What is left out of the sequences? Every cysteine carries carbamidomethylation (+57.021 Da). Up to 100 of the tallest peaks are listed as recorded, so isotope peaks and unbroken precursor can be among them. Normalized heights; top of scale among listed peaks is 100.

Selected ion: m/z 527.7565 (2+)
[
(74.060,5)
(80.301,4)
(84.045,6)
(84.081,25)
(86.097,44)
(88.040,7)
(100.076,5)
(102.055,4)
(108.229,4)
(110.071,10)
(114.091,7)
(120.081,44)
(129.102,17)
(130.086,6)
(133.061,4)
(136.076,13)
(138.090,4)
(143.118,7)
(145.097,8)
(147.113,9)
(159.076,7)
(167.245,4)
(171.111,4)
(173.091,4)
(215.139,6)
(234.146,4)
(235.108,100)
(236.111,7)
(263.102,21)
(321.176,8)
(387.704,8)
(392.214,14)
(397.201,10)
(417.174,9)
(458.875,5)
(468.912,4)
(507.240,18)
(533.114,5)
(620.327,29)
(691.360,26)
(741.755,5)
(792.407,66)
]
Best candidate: DFTALDASSK
Assignment confidence: 99%
Mods: none | Molecular formula: C45H71N11O18 | Monoisotopic mass: 1053.4979 Da | Species: Flavobacterium johnsoniae | Precursor neutral mass: 1053.498 Da | Stretches of unproven order: D1-F2
Assigned peaks: 147.11: y1; 234.15: y2; 321.18: y3; 392.21: y4; 507.24: y5; 620.33: y6; 691.36: y7; 792.41: y8; 263.10: b2; 129.10: y1-H2O; 130.09: y1-NH3; 387.70: y8-H2O++; 417.17: b4-H2O; 88.04: a1; 235.11: a2; 145.10: int TA-CO; 159.08: int AS; 173.09: int TA; 74.06: immonium T; 84.08: immonium K-NH3; 86.10: immonium L/I; 120.08: immonium F; 236.11: a2 13C

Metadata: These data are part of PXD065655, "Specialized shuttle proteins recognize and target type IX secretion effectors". Source organism: Flavobacterium johnsoniae. Sample details: strain: CJ1827 (streptomycin-resistant derivative of ATCC 17061); material: cell lysate; medium: Casitone Yeast Extract (CYE); extract: anti-GFP co-immunoprecipitation after DSSO cross-linking. The enzyme used for digestion was trypsin. MS used: Q Exactive Plus. These are deconvoluted peaks, so an ion of higher charge, the precursor included, can appear at its 1+ m/z.